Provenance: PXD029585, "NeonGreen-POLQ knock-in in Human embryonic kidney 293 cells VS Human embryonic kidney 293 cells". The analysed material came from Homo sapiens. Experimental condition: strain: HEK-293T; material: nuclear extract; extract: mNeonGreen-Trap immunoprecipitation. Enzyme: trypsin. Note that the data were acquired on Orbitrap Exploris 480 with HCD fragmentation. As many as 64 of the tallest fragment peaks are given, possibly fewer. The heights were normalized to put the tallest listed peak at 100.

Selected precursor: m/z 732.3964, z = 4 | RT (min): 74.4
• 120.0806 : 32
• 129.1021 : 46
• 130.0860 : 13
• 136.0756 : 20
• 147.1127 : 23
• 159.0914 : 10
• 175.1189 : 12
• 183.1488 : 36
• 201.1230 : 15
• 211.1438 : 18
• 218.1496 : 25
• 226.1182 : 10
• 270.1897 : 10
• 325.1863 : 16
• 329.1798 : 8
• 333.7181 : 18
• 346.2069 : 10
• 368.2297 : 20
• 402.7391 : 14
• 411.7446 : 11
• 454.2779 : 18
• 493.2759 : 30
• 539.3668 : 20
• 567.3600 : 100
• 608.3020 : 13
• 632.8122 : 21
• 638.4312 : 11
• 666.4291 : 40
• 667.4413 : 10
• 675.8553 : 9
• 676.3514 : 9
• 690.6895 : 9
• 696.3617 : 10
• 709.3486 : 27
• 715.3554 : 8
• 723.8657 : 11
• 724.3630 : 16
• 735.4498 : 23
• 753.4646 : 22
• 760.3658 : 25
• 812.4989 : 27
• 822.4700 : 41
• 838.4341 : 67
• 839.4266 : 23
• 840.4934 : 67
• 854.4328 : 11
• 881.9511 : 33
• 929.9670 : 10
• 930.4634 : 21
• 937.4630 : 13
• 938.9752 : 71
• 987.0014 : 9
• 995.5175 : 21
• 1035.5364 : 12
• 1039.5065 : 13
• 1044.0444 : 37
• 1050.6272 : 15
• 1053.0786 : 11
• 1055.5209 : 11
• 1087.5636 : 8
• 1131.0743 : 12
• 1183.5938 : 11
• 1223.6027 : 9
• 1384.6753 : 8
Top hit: RIPSIVSSPLNSPLDRSGIDITDFQAK 99%
Modified residues: none; Share of listed intensity explained: 81%; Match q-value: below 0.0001; Protein: Nuclear pore complex protein Nup153 (NUP153, P49790); Protein positions: 327-353; Organism: Homo sapiens; Stretches of unproven order: R1-I2, P3-S4, P13-D15, R16-I19
Marked peaks: 147.1127: y1, 218.1496: y2, 346.2069: y3, 493.2759: y4, 608.3020: y5, 709.3486: y6, 937.4630: y8, 675.8553: y12++, 838.4341: y15++, 881.9511: y16++, 938.9752: y17++, 995.5175: y18++, 1044.0444: y19++, 696.3617: y19+++, 1087.5636: y20++, 1131.0743: y21++, 270.1897: b2, 454.2779: b4, 567.3600: b5, 666.4291: b6, 333.7181: b6++, 753.4646: b7, 840.4934: b8, 1050.6272: b10, 1053.0786: b20++, 129.1021: y1-H2O, 130.0860: y1-NH3, 201.1230: y2-NH3, 329.1798: y3-NH3, 724.3630: y13-H2O++, 929.9670: y17-H2O++, 930.4634: y17-NH3++, 987.0014: y18-NH3++, 1035.5364: y19-NH3++, 175.1189: b3-H2O++, 735.4498: b7-H2O, 368.2297: b7-H2O++, 411.7446: b8-H2O++, 539.3668: a5, 638.4312: a6, 812.4989: a8, 183.1488: IP-CO internal, 211.1438: IP internal, 325.1863: PLN internal, 120.0806: immonium F, 676.3514: y12++ isotope